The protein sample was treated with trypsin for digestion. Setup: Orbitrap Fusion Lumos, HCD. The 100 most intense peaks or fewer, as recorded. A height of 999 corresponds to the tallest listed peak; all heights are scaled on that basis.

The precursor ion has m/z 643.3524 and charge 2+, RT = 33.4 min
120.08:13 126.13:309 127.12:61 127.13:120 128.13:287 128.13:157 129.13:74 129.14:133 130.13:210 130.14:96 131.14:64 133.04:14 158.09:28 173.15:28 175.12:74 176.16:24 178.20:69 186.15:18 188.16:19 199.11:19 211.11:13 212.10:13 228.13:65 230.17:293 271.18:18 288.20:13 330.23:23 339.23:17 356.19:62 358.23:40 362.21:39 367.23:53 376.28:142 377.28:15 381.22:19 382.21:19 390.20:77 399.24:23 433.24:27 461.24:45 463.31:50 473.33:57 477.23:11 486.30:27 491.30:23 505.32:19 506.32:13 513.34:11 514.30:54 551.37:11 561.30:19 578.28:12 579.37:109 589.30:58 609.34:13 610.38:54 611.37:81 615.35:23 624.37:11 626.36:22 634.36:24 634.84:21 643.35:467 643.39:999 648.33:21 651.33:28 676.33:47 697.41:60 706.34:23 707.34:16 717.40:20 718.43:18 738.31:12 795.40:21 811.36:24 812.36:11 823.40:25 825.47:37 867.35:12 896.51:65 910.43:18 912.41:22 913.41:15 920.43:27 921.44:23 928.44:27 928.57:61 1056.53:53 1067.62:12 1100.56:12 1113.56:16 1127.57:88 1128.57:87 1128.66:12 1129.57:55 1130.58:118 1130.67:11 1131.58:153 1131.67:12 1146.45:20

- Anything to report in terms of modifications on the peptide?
  Affirmative: a TMT 6/10/11-plex tag on the N-terminus, carbamidomethylation on C1 and a TMT 6/10/11-plex tag on K7.

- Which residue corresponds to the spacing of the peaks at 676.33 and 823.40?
  That is a gap of 147.07, so it matches phenylalanine (F) (residue mass 147.07).

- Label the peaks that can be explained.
  - prec^2+, 643.35
- reporter, 126.13
- whole tag, 230.17
- reporter, 128.13
- reporter, 130.13
- reporter, 128.13
- y1, 376.28
- reporter, 129.14
- reporter, 127.13
- reporter, 130.14
- b1, 390.20
- reporter, 129.13
- y6, 896.51
- reporter, 131.14
- reporter, 127.12
- y4, 697.41
- b3, 589.30
- y3, 610.38
- y2, 463.31
- b4, 676.33
- b2, 461.24
- a1, 362.21
- y5, 825.47
- a2, 433.24
- b5, 823.40
- prec-NH3^2+, 634.84
- a5, 795.40
- a4, 648.33
- a3, 561.30
- b6, 910.43
- y1 isotope, 377.28
- Imm-C(cam), 133.04
- Imm-F, 120.08

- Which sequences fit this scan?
  (tmt)-C(cam)AQSFSK(tmt)
ID confidence: confident

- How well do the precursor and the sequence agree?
  The mass error is 0.0 ppm, as the calculated m/z is 643.3524.

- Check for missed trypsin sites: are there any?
  Zero missed sites.